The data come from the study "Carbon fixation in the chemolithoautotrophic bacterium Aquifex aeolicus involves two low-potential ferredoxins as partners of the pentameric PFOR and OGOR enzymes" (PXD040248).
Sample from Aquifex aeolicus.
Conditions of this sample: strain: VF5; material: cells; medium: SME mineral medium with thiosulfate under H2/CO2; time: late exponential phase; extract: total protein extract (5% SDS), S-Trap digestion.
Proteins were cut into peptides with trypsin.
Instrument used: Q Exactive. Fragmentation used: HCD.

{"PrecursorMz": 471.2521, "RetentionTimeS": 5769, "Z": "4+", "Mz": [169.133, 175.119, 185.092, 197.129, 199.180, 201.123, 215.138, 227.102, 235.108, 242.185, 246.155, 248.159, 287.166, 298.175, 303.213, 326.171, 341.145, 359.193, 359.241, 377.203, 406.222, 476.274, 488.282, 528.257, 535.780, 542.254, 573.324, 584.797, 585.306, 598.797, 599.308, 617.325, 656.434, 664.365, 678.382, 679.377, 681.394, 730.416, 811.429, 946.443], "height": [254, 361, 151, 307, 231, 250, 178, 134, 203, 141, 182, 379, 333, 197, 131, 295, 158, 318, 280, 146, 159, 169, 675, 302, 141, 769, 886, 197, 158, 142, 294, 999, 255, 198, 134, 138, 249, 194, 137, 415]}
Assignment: PSIYNAYHHIIPVETK
Probability correct: 99%
Alternatives: -
Mods: none | Formula: C88H132N22O24 | Calculated mass: 1880.9785 Da | Matched intensity: 37% | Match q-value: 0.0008 | Source protein: Diaminopimelate decarboxylase (lysA, O67262) | Observed mass: 1880.979 Da | Order taken from the database: P1-S2, Y4-H8, T15-K16
Fragment assignments:
185.092 b2
248.159 y2
287.166 y5^2
298.175 b3
326.171 internal PVE
359.193 y3-H2O
377.203 y3
476.274 y4
542.254 b9^2
573.324 y5
598.797 b10^2
946.443 b8